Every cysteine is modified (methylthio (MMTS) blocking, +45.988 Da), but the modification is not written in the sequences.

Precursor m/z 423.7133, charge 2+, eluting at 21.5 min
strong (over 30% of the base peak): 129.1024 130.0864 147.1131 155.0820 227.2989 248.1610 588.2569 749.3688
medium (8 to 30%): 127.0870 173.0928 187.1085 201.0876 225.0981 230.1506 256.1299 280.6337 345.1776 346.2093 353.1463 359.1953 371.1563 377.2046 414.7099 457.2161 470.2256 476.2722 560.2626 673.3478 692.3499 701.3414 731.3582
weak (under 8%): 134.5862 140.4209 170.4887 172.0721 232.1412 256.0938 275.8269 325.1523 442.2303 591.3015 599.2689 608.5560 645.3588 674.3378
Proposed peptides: {"PGTDVETK": "very high"}
Modified residues: none
Molecular formula: C35H59N9O15
Observed mass: 845.412 Da
Stretches of unproven order: none
Assignments: 127.09 a2 | 129.10 y1-H2O | 130.09 y1-NH3 | 147.11 y1 | 155.08 b2 | 230.15 y2-H2O | 248.16 y2 | 256.13 b3 | 353.15 b4-H2O | 359.20 y3-H2O | 371.16 b4 | 377.20 y3 | 414.71 precursor-H2O++ | 442.23 a5 | 470.23 b5 | 476.27 y4 | 591.30 y5 | 599.27 b6 | 674.34 y6-H2O | 692.35 y6 | 731.36 y7-H2O | 749.37 y7

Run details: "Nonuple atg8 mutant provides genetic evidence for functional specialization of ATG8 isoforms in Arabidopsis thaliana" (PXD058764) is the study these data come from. The sample material stems from Arabidopsis thaliana. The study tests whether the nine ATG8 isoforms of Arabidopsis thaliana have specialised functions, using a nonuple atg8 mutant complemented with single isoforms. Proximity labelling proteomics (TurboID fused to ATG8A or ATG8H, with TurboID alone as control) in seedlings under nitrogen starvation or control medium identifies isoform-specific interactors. Sample conditions: strain: Col-0; material: seedlings, 7-day-old; extract: streptavidin pull-down of biotinylated proteins, on-bead trypsin digest. The digestion used trypsin. Recorded with HCD fragmentation (instrument: Orbitrap Exploris 480).